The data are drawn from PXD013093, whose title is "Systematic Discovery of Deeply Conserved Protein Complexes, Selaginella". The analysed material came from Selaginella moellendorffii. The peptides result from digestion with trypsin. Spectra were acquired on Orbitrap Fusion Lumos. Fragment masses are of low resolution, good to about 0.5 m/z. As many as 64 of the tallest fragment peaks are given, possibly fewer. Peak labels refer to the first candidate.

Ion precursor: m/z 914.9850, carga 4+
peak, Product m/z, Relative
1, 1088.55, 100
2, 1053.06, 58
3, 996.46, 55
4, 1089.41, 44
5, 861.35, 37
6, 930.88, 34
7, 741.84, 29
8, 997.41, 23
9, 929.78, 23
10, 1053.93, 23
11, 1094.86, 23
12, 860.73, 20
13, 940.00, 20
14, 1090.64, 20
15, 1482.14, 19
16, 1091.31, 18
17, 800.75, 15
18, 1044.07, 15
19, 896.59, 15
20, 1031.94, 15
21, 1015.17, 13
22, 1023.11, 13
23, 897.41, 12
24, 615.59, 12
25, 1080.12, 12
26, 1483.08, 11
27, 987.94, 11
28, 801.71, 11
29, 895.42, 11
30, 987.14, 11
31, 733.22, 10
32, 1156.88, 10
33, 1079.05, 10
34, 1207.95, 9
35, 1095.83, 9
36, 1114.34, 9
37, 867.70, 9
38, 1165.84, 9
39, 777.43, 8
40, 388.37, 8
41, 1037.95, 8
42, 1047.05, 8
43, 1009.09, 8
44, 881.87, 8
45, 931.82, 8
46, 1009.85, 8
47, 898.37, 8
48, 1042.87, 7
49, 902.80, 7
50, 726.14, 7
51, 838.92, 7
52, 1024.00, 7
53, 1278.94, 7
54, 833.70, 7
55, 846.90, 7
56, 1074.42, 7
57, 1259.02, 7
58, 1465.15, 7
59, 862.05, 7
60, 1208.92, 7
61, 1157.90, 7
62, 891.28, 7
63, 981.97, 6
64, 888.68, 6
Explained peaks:
y3 +IQK	388.37
y7	800.75
y8 +E	929.78
y9 +L	1042.87
y10 +N	1156.88
y13 +PDL	1482.14
y13²⁺	741.84
y15²⁺ +LA	833.70
b15²⁺	861.35
b18²⁺ +SAI	996.46
b20²⁺ +LA	1088.55
b11-NH3	1278.94
b18-H2O²⁺	987.94
y5 or b5	615.59
y29³⁺ or b19²⁺	1053.06
y10+i	1157.90
y13+i	1483.08
Plausible peptides:
#1 MALWLDAIEN[+0.9840]HPTVQSAILAPDLNLENANIIQK (prob. 40%)
#2 MALWLDAIENHPTVQ[+0.9840]SAILAPDLNLENANIIQK (prob. 35%)
Same sequence; the site is what is uncertain.
Precursor neutral mass: 3655.911 Da